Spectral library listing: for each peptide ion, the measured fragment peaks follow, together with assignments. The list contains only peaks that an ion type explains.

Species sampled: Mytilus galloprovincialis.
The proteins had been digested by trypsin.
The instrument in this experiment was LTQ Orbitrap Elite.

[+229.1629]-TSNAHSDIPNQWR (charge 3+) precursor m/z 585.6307
110.071 100 immonium H
159.092 5 immonium W
175.119 9 y1
212.103 10 PN internal
340.162 9 PNQ internal
344.173 4 y2-NH3
418.251 8 b2
472.230 4 y3-NH3
489.257 5 y3
504.298 7 a3
532.293 56 b3
575.335 43 a4
603.331 77 b4
683.327 8 y5-NH3
700.352 77 y5
796.406 5 y6-NH3
813.435 40 y6
928.466 17 y7
942.443 7 b7
1015.497 53 y8
Estimated confidence: 0.99

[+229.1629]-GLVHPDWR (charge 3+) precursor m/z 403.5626
110.071 100 immonium H
159.092 8 immonium W
175.119 12 y1
213.087 5 PD internal
230.170 11 whole tag
287.191 12 b1
344.171 8 y2-NH3
361.198 64 y2
372.280 34 a2
400.276 58 b2
471.349 15 a3
476.224 8 y3
499.344 32 b3
556.250 4 y4-NH3
573.279 27 y4
710.336 4 y5
Estimated confidence: 0.99